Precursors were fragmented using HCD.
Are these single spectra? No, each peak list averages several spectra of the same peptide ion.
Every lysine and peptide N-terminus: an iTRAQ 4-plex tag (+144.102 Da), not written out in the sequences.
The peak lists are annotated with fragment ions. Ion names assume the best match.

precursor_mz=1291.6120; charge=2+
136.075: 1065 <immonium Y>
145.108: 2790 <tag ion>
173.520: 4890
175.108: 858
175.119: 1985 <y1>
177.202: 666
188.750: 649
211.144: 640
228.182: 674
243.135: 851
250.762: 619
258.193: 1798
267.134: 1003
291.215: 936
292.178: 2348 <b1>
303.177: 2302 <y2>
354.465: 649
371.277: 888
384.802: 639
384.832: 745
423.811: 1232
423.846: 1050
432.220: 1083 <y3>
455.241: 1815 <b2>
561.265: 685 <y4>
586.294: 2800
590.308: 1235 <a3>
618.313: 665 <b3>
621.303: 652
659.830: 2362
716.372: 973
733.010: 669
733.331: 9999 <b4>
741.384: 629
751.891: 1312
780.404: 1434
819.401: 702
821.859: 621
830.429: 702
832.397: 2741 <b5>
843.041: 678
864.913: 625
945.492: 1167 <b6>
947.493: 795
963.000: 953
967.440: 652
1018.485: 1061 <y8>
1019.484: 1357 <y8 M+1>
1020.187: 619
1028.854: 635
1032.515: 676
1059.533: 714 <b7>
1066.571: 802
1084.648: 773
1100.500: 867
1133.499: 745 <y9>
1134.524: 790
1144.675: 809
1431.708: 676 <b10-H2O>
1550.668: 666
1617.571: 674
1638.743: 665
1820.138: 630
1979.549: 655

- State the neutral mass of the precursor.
  Multiplying (m/z − 1.00728) by 2 gives a neutral mass of 2581.209 Da.

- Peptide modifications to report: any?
  No modification to report.

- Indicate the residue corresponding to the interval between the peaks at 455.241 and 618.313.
  Peak-to-peak difference 163.072; matches tyrosine (Y), residue mass 163.063.

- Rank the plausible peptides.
  1. FYYDVLNNYIDENTIEEQR (high, 99%)

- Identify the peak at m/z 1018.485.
  m/z 1018.485 is y8: the last 8 residues (ENTIEEQR), charge 1+.

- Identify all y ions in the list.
  y1, y2, y3, y4, y8 and y9.

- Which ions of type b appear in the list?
  b1, b2, b3, b4, b5, b6 and b7.